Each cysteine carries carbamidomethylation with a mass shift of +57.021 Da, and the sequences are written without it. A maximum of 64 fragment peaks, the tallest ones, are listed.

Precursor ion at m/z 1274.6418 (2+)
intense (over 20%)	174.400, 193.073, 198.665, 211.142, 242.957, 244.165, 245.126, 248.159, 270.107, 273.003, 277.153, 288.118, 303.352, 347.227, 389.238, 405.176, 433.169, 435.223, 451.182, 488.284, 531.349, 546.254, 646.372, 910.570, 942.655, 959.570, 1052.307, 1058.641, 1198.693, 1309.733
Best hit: ESAYLLNFGYQGM[Oxidation]VSIIDALVTK
Posterior probability: 0.90
Close rivals: none close
Elemental formula: C116H182N26O36S | Matched intensity: 62% | Bond coverage: 8 of 22 | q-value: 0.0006 | Protein match: 8-amino-7-oxononanoate synthase (Fjoh_2419, A5FH75) | Location: 107-129 | Taxon: Flavobacterium johnsoniae | Observed mass: 2547.269 Da | Order taken from the database: E1-A3, L5-M13, S15-I17, A19-L20, T22-K23
Peak identities: 248.159 = y2; 270.107 = b3-H2O; 277.153 = internal-YL; 288.118 = b3; 347.227 = y3; 433.169 = b4-H2O; 435.223 = internal-SAYL; 451.182 = b4; 488.284 = internal-LLNF; 531.349 = y5; 546.254 = b5-H2O; 646.372 = y6; 959.570 = y9; 1058.641 = y10; 1198.693 = y12-CH4SO

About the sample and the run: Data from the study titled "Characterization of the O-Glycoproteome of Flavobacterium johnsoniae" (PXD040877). In terms of species, the sample is from Flavobacterium johnsoniae UW101. Sample conditions: strain: UW101; material: soluble fraction; extract: SDS-PAGE gel bands, trypsin digest. Digestion of the proteins employed trypsin. For these measurements the instrument was Orbitrap Fusion Lumos.